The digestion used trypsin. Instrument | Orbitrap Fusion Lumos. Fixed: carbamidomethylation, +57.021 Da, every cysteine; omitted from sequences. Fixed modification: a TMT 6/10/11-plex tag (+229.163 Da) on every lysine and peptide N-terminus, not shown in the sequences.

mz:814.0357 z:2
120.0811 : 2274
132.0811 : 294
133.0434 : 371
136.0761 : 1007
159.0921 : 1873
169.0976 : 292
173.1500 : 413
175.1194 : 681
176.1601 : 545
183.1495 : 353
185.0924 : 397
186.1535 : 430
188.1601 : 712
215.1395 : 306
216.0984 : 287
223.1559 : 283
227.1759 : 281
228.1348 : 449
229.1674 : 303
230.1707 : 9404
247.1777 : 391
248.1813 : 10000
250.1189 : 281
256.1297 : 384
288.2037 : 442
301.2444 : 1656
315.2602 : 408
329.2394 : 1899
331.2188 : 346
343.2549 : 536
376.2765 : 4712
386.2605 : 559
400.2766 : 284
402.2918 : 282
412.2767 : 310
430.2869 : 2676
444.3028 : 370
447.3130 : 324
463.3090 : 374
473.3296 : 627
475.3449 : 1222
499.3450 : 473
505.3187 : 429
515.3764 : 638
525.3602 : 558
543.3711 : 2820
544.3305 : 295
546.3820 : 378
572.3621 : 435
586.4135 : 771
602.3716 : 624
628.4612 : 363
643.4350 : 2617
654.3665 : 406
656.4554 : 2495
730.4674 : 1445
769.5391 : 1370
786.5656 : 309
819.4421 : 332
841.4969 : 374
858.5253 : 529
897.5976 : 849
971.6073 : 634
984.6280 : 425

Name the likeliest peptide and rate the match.
1. VTLLLQSPAVK [confident]

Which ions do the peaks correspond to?
169.0976  int. PA
185.0924  int. SP
215.1395  int. TL
216.0984  int. QS
227.1759  int. LL
230.1707  cleaved tag
256.1297  int. SPA
301.2444  a1+
329.2394  b1+
376.2765  y1+
402.2918  a2+
412.2767  b2-H2O+
430.2869  b2+
475.3449  y2+
515.3764  a3+
525.3602  b3-H2O+
543.3711  b3+
546.3820  y3+
628.4612  a4+
643.4350  y4+
656.4554  b4+
730.4674  y5+
769.5391  b5+
841.4969  y6-NH3+
858.5253  y6+
897.5976  b6+
971.6073  y7+
984.6280  b7+

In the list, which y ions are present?
y1, y2, y3, y4, y5, y6 and y7.

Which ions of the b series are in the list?
b1, b2, b3, b4, b5, b6 and b7.